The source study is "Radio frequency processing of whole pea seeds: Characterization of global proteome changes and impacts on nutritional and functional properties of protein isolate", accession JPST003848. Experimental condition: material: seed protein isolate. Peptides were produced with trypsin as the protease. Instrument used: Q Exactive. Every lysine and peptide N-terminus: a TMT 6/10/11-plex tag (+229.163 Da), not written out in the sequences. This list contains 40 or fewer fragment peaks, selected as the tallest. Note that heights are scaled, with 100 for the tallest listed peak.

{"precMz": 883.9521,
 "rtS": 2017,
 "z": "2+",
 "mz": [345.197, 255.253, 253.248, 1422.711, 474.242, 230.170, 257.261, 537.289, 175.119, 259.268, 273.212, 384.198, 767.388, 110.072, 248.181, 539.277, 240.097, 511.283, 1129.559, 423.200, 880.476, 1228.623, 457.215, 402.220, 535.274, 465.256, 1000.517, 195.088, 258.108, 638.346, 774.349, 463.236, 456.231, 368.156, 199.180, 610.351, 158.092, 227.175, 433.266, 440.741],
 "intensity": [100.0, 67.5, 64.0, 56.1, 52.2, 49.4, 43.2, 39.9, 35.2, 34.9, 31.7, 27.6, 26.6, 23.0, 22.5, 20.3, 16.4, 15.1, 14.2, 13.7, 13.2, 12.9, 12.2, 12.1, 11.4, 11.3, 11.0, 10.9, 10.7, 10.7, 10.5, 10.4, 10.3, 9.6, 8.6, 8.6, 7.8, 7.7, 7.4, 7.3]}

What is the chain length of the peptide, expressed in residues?
14 residues in total.

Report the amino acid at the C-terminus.
It is arginine (R).

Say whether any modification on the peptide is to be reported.
Yes, deamidation on N1.

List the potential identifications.
N[Deamidated]GHVEIIANDQGNR (prob. 99%)

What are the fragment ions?
175.12 -> y1; 474.24 -> y4; 774.35 -> y7; 1000.52 -> y9; 1129.56 -> y10; 1228.62 -> y11; 1422.71 -> y13; 345.20 -> b1; 402.22 -> b2; 539.28 -> b3; 638.35 -> b4; 767.39 -> b5; 880.48 -> b6; 158.09 -> y1-NH3; 456.23 -> y4-H2O; 457.22 -> y4-NH3; 511.28 -> a3; 610.35 -> a4; 195.09 -> int. GH; 199.18 -> int. II-CO; 227.18 -> int. II; 423.20 -> int. GHVE; 110.07 -> immonium H; 230.17 -> whole tag

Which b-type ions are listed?
b1, b2, b3, b4, b5 and b6.

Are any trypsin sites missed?
None.